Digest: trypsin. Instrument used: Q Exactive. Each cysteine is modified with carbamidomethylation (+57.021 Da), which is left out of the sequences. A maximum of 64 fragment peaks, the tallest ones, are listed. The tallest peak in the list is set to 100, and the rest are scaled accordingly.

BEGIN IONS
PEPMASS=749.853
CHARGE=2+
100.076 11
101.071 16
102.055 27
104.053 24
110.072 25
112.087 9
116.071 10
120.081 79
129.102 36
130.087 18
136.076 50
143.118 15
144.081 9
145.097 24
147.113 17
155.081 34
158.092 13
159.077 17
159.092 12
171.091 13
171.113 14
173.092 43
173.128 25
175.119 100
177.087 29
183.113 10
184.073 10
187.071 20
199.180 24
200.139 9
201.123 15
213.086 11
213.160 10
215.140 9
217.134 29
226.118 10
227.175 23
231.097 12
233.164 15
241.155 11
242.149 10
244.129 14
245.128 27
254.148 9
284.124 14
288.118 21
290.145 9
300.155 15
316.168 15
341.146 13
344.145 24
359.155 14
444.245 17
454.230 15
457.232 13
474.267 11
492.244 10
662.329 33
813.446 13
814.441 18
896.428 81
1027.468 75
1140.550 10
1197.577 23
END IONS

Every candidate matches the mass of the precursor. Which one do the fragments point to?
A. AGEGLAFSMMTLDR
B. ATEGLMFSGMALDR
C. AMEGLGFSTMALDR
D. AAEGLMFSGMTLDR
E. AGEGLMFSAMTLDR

Candidate B, ATEGLMFSGMALDR. Totals of matched b and y ions: 2 for A, 10 for B, 3 for C, 2 for D and 2 for E.

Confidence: high
Annotated peaks: immonium E at 102.055, immonium M at 104.053, immonium R-NH3 at 112.087, immonium F at 120.081, int(GL-CO) at 143.118, a2 at 145.097, b2-H2O at 155.081, y1-NH3 at 158.092, int(EG-CO) at 159.077, int(GL) at 171.113, b2 at 173.092, y1 at 175.119, int(EG) at 187.071, int(TE-H2O) at 213.086, int(TE) at 231.097, b3-H2O at 284.124, int(TEG) at 288.118, y2 at 290.145, int(EGL) at 300.155, int(MAL) at 316.168, b4-H2O at 341.146, b4 at 359.155, b5-H2O at 454.230, y4 at 474.267, y6 at 662.329, y8 at 896.428, y9 at 1027.468, y10 at 1140.550, y11 at 1197.577